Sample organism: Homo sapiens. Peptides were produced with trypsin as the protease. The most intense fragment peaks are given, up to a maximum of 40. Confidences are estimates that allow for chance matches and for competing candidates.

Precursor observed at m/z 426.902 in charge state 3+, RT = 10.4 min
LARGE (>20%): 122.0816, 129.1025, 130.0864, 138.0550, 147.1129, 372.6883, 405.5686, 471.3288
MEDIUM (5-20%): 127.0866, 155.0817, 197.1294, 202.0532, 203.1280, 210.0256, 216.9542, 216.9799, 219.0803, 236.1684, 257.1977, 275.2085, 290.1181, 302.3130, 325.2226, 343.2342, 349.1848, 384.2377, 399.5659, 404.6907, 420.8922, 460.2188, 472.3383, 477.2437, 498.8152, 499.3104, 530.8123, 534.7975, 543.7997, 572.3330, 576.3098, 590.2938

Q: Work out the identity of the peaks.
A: y1-H2O = 129.1025 | y1-NH3 = 130.0864 | y1 = 147.1129 | b2-CH4SO = 155.0817 | b2 = 219.0803 | y4(2+) = 236.1684 | y2-H2O = 257.1977 | y2 = 275.2085 | b3 = 290.1181 | int. PVK = 325.2226 | b7(2+) = 404.6907 | parent-CH4SO(3+) = 405.5686 | y4 = 471.3288 | y9-CH4SO(2+) = 498.8152 | y9(2+) = 530.8123

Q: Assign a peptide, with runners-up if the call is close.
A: AM(ox)AM(ox)KKDPVKK (0.99)

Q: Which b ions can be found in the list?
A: b2, b3 and b7.